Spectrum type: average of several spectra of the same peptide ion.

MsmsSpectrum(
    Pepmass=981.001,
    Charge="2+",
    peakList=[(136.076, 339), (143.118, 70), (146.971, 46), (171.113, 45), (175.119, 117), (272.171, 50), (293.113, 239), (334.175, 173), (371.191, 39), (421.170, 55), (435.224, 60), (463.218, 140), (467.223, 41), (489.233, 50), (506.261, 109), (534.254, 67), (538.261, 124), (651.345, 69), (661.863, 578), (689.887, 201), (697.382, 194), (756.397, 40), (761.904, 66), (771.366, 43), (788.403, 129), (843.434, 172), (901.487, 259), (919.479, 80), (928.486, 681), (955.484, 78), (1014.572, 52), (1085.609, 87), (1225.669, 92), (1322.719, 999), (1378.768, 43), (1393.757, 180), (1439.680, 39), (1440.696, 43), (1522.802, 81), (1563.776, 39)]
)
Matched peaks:
| m/z | ion |
|---|---|
| 136.076 | Y immonium |
| 143.118 | a(2) |
| 171.113 | b(2) |
| 175.119 | y(1) |
| 334.175 | b(3) |
| 435.224 | a(4) |
| 463.218 | b(4) |
| 467.223 | y(3) |
| 506.261 | a(5) |
| 534.254 | b(5) |
| 538.261 | y(4) |
| 651.345 | y(5) |
| 788.403 | y(6) |
| 901.487 | y(7) |
| 1014.572 | y(8) |
| 1085.609 | y(9) |
Candidate peptides:
1. GIYEAPGM(+57.02)ALLHIAYER, probability 99%
Modified residues: carbamidomethylation on M8
Molecular formula: C89H137N23O25S
Calculated mass: 1959.9877 Da
Explained intensity: 31%
Source protein: Argininosuccinate synthase (argG, P0A6E4)
Protein positions: 290-306

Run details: The sample is from Escherichia coli. Peptides were fragmented with HCD.